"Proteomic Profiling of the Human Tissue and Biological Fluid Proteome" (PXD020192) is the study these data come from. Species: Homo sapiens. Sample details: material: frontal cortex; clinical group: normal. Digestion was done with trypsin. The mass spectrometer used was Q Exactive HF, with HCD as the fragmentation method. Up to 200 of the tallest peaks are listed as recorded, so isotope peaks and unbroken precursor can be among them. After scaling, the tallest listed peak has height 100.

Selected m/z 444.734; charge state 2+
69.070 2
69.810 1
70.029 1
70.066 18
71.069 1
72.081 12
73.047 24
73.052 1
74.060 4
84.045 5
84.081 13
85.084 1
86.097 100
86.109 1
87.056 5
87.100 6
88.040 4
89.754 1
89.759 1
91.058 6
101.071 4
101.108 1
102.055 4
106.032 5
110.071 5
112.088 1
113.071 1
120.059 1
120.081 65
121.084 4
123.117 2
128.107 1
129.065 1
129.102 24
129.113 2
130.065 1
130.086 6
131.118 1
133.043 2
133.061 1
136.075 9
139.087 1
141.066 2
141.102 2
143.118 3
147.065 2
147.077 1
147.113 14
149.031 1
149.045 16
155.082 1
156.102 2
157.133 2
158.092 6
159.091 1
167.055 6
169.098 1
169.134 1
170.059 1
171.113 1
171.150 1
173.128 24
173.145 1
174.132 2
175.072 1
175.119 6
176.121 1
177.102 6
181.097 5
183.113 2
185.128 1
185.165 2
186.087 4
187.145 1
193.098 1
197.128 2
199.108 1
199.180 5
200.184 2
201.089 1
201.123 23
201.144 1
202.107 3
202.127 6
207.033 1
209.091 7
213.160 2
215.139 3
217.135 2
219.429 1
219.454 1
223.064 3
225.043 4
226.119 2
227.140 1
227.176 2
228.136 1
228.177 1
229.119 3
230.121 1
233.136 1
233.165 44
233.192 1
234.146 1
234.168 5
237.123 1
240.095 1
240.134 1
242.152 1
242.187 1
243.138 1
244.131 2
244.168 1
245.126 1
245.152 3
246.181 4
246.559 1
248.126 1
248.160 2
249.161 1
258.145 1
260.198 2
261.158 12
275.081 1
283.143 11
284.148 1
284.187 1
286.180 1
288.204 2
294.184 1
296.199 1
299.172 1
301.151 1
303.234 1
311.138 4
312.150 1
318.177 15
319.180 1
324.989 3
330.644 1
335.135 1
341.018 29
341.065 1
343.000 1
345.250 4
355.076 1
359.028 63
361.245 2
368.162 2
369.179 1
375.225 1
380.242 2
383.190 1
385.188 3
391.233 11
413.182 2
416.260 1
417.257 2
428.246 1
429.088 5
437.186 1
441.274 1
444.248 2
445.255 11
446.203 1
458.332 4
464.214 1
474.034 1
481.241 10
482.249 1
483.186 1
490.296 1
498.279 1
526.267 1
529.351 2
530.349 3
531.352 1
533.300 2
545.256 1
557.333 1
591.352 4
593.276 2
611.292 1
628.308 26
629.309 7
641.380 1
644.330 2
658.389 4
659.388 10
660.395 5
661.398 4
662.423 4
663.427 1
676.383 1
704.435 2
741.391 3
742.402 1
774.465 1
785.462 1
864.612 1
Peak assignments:
m/z 147.113: y1 +K
m/z 318.177: y3 +GN
m/z 481.241: y4 +Y
m/z 741.391: y6 +IF
m/z 261.158: b2 +FI
m/z 628.308: b5 +FYG
m/z 129.102: y1-H2O
m/z 130.086: y1-NH3
m/z 244.131: y2-NH3
m/z 301.151: y3-NH3
m/z 464.214: y4-NH3
m/z 611.292: y5-NH3
m/z 233.165: a2
m/z 335.135: YGN internal
m/z 368.162: FYG internal
m/z 84.081: imm K-NH3
m/z 86.097: imm L/I
m/z 87.056: imm N
m/z 101.108: imm K
m/z 120.081: imm F
m/z 136.075: imm Y
m/z 85.084: imm K-NH3 isotope
m/z 87.100: imm L/I isotope
m/z 121.084: imm F isotope
m/z 234.168: a2 isotope
m/z 319.180: y3 isotope
m/z 482.249: y4 isotope
m/z 629.309: b5 isotope
Best hit: FIFYGNK
Match confidence: fairly confident, 85%
Close rivals: something else (doubtful, 15%)
Modified residues: none; Molecular formula: C45H61N9O10; Monoisotopic mass: 887.4541 Da; Explained intensity: 40%; Peptide ends: one end was not made by the enzyme; Stretches of unproven order: none